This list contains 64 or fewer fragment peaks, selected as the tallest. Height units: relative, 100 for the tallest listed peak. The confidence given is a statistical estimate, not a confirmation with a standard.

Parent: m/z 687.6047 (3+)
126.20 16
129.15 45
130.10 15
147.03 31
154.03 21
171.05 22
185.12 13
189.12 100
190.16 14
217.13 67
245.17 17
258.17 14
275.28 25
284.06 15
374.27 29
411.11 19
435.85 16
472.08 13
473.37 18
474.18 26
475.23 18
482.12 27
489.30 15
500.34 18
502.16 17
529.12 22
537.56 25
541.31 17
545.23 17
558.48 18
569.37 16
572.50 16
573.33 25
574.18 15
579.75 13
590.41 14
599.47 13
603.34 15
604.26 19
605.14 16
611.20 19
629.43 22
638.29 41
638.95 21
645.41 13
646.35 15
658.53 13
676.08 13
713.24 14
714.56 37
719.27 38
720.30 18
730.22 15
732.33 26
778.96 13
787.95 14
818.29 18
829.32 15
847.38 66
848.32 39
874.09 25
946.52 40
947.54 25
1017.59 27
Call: SEGDEES[+79.9663]DDAVDENDVKK (near certain, 98%)
Mods: phosphorylation on S7
Molecular formula: C77H122N21O43P
Calculated monoisotopic mass: 2059.7743 Da
Explained intensity: 41%
Source protein: Protein STU1 (STU1, P38198)
Organism: Saccharomyces cerevisiae
Neutral mass: 2059.792 Da
Assigned peaks:
126.20 16 ?
129.15 45 y1-H2O+
130.10 15 ?
147.03 31 y1+
154.03 21 ?
171.05 22 ?
185.12 13 ?
189.12 100 a2+
190.16 14 ?
217.13 67 b2+
245.17 17 ?
258.17 14 y2-NH3+
275.28 25 y2+
284.06 15 ?
374.27 29 y3+
411.11 19 ?
435.85 16 ?
472.08 13 ?
473.37 18 ?
474.18 26 ?
475.23 18 ?
482.12 27 ?
489.30 15 y4+
500.34 18 ?
502.16 17 ?
529.12 22 ?
537.56 25 ?
541.31 17 ?
545.23 17 ?
558.48 18 ?
569.37 16 ?
572.50 16 ?
573.33 25 ?
574.18 15 ?
579.75 13 ?
590.41 14 ?
599.47 13 ?
603.34 15 y5+
604.26 19 ?
605.14 16 ?
611.20 19 ?
629.43 22 ?
638.29 41 ?
638.95 21 ?
645.41 13 ?
646.35 15 ?
658.53 13 ?
676.08 13 ?
713.24 14 ?
714.56 37 ?
719.27 38 ?
720.30 18 ?
730.22 15 ?
732.33 26 y6+
778.96 13 ?
787.95 14 y14-H3PO4++
818.29 18 ?
829.32 15 ?
847.38 66 y7+
848.32 39 y7+ iso1
874.09 25 y16-H3PO4++
946.52 40 y8+
947.54 25 y8+ iso1
1017.59 27 y9+

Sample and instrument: Taxonomy: Saccharomyces cerevisiae. Digestion enzyme: trypsin. The mass spectrometer was Orbitrap Fusion Lumos. Fragments were measured at unit resolution, so match them within 0.5 m/z.